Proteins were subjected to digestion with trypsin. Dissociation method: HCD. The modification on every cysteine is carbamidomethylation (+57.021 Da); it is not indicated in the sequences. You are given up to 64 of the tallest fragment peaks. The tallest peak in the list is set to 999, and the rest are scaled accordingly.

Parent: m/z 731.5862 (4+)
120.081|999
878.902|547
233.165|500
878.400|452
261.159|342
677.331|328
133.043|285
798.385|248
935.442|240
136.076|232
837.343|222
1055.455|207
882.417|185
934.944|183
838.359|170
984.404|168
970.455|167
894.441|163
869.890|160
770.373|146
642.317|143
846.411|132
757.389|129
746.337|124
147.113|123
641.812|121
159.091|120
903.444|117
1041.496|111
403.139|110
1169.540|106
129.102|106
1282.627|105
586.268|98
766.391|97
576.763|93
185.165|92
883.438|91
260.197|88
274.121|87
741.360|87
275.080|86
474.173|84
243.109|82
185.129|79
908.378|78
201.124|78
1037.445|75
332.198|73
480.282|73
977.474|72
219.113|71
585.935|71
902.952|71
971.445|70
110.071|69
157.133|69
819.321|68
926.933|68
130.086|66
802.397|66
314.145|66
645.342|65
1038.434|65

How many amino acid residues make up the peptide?
Number of residues: 25.

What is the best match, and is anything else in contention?
LFATDECFAICNQALQM[Oxidation]HGGYGYLK (almost certain, 99%)

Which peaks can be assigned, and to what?
110.071 = imm. H | 120.081 = imm. F | 129.102 = y1-H2O | 130.086 = y1-NH3 | 133.043 = imm. C(cam) | 136.076 = imm. Y | 147.113 = y1 | 157.133 = int(AI-CO) | 185.129 = int(AI) | 219.113 = int(FA) | 233.165 = a2 | 243.109 = int(NQ) | 260.197 = y2 | 261.159 = b2 | 274.121 = int(IC) | 275.080 = int(CN) | 314.145 = int(NQA) | 332.198 = b3 | 403.139 = int(CNQ) | 474.173 = int(CNQA) | 480.282 = y4 | 576.763 = y10-NH3²⁺ | 585.935 = y15³⁺ | 586.268 = y15³⁺ iso1 | 641.812 = y11²⁺ | 642.317 = y11²⁺ iso1 | 677.331 = y12²⁺ | 741.360 = y13²⁺ | 757.389 = y7 | 766.391 = y14-CH4SO²⁺ | 798.385 = y14²⁺ | 837.343 = b7 | 869.890 = y15-NH3²⁺ | 878.400 = y15²⁺ | 878.902 = y15²⁺ iso1 | 894.441 = y8 | 934.944 = y16²⁺ | 935.442 = y16²⁺ iso1 | 970.455 = y17²⁺ | 984.404 = b8 | 1037.445 = b9-H2O | 1041.496 = y9 | 1055.455 = b9 | 1169.540 = y10 | 1282.627 = y11

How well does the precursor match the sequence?
The m/z calculates to 731.5858, so the error is +0.6 ppm.

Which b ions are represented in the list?
b2, b3, b7, b8 and b9.